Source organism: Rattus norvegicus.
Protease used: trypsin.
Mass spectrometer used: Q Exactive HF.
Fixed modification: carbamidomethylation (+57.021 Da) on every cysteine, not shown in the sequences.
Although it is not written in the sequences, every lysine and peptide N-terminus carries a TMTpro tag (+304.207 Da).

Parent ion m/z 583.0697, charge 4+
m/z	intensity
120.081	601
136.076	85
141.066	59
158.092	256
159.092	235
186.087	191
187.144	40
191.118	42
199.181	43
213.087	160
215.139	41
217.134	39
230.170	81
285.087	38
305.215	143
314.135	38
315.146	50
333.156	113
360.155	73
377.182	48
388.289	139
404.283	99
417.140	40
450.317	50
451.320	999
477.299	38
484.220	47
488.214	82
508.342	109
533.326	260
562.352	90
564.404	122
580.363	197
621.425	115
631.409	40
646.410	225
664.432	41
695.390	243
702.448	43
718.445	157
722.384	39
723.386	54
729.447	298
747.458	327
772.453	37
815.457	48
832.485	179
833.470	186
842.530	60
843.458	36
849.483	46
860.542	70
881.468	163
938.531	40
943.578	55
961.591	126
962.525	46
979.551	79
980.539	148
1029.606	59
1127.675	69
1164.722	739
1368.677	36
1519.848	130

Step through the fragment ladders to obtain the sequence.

The neutral mass of the precursor (m/z 583.0697, 4+) is 2328.250 Da.

For the y series, read from the C-terminus and start from water plus a proton (19.018):
y1 451.320: +432.302 = K(+304.21)
y2 580.363: +129.043 = E
y3 695.390: +115.027 = D
y4 881.468: +186.078 = W
y? 1368.677: +487.209 = a gap, not read here
Interval from the last y ion to the full peptide (MH+): 960.58 = a gap, not read here

Beginning at a proton (1.007), read the b ions from the N-terminus:
b1 404.283: +403.276 = V with the terminal +304.21
b2 533.326: +129.043 = E
b3 646.410: +113.084 = L/I
b4 747.458: +101.048 = T
b5 860.542: +113.084 = L/I
b6 961.591: +101.049 = T

So far the sequence reads VELTLT{487.209}WDEK, with masses in place of the unread parts. L stands for leucine or isoleucine, which have the same mass.

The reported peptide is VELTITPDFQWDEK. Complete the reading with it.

487.209 = PDFQ (calculated 487.207)
The whole peptide comes to 2328.250 Da, against 2328.250 measured.

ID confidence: 0.99
Peak annotations: immonium F (120.081) | immonium W (159.092) | internal LT-28 (187.144) | internal PD (213.087) | internal LT (215.139) | cleaved tag (305.215) | internal TPD (314.135) | internal QW (315.146) | internal PDF (360.155) | b_1 (404.283) | y_1 (451.320) | internal PDFQ (488.214) | b_2 (533.326) | y_2-18 (562.352) | y_2 (580.363) | b_3 (646.410) | y_3 (695.390) | b_4-18 (729.447) | b_4 (747.458) | b_5-18 (842.530) | b_5 (860.542) | y_4 (881.468) | b_6-18 (943.578) | b_6 (961.591) | y_8 (1368.677)